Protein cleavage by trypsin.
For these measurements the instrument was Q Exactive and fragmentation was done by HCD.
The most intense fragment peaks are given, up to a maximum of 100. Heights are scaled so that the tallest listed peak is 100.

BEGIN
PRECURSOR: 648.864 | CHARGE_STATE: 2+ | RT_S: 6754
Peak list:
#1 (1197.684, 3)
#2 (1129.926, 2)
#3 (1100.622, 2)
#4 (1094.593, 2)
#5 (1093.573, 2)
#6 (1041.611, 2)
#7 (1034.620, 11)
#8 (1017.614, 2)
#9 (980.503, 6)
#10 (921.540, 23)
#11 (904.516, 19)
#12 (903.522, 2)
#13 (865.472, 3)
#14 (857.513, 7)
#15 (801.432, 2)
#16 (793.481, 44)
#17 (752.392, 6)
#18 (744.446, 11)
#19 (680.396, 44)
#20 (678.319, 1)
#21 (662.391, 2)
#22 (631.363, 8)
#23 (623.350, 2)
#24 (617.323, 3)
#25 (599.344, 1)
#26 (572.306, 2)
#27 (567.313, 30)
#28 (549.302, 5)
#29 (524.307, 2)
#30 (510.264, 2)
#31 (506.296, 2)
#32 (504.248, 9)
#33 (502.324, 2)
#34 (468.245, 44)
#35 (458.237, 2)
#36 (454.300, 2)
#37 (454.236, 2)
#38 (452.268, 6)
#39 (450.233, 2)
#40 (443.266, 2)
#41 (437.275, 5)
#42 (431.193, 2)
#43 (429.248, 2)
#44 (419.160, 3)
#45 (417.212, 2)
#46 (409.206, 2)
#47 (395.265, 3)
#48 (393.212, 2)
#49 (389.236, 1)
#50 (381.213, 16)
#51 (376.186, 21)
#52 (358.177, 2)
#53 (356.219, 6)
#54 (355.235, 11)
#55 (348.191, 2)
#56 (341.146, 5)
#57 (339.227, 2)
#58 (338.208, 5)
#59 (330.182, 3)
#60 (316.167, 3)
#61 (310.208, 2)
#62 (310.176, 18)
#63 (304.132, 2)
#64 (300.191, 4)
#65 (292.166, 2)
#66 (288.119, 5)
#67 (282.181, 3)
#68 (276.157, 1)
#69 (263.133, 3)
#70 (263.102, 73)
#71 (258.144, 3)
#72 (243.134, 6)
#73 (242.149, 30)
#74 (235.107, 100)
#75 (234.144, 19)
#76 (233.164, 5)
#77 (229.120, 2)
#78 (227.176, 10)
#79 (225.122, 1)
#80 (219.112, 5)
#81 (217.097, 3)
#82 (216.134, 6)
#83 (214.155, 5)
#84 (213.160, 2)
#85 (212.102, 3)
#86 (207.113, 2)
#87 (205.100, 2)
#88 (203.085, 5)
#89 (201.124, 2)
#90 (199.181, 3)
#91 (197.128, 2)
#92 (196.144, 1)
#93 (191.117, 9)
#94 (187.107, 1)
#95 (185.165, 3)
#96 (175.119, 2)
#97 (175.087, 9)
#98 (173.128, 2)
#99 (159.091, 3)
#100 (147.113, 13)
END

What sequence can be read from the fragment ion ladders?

The neutral mass of the precursor (m/z 648.864, 2+) is 1295.713 Da.

y ladder, starting at 19.018 for water plus a proton, read from the C-terminus:
y1 147.113: +128.095 = K
y2 234.144: +87.031 = S
y3 381.213: +147.069 = F
y4 468.245: +87.032 = S
y5 567.313: +99.068 = V
y6 680.396: +113.083 = L/I
y7 793.481: +113.085 = L/I
y8 921.540: +128.059 = Q
y9 1034.620: +113.080 = L/I
Last y ion to whole peptide (MH+): 262.10 = a gap that could be D + F, or M + M

We read the b series from the N-terminus, starting from a proton (1.007):
b2 263.102: +262.095 = a gap that could be D + F, or M + M
b3 376.186: +113.084 = L/I
b4 504.248: +128.062 = Q
b5 617.323: +113.075 = L/I

Combined: (262.095 Da)LQLLVSFSK. These steps give only the mass of each gap. Mass does not tell L from I, so L stands for either.

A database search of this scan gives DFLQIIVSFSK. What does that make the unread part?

DF accounts for the 262.095 gap (calc. 262.095).
Whole peptide: calculated 1295.713 Da, measured 1295.713.

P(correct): 0.99
Labelled peaks: 147.113 y1, 185.165 internal-IV-CO, 187.107 internal-VS, 199.181 internal-II-CO, 213.160 internal-IV, 214.155 internal-LQ-CO, 216.134 y2-H2O, 227.176 internal-II, 234.144 y2, 235.107 a2, 242.149 internal-LQ, 263.102 b2, 282.181 internal-IVS-H2O, 300.191 internal-IVS, 348.191 a3, 355.235 internal-LQI, 358.177 b3-H2O, 376.186 b3, 381.213 y3, 450.233 y4-H2O, 452.268 y8-H2O^2, 454.300 internal-QIIV, 468.245 y4, 504.248 b4, 549.302 y5-H2O, 567.313 y5, 617.323 b5, 662.391 y6-H2O, 680.396 y6, 793.481 y7, 903.522 y8-H2O, 904.516 y8-NH3, 921.540 y8, 1034.620 y9